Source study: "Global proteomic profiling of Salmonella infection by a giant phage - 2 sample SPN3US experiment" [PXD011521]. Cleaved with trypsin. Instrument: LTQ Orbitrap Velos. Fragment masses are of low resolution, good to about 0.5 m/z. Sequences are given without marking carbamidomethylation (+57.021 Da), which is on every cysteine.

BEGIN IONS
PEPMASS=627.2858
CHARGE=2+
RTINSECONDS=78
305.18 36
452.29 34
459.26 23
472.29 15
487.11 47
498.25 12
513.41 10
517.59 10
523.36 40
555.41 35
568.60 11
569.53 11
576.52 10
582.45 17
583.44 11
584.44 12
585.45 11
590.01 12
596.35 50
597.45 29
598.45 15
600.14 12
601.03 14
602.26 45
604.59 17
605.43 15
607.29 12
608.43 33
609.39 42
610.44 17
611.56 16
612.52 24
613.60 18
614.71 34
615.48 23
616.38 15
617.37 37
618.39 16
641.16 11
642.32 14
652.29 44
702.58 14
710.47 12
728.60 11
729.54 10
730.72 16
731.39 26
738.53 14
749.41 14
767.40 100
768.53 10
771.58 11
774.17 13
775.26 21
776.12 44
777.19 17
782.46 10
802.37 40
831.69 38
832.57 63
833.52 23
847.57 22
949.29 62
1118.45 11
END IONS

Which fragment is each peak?
305.18	y3
452.29	y4
523.36	y5
652.29	y6
767.40	y7
498.25	y9(2+)
487.11	b4
602.26	b5
731.39	b6
802.37	b7
949.29	b8
749.41	y7-H2O
459.26	a4
768.53	y7 M+1

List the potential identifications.
(-17.03)-QFDLDEAFSAK - secure

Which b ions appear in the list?
b4, b5, b6, b7 and b8.

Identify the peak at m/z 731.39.
Identity of m/z 731.39: b6 - the first 6 residues (QFDLDE), charge 1+.

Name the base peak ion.
It is y7 at m/z 767.40: the last 7 residues (DEAFSAK), charge 1+.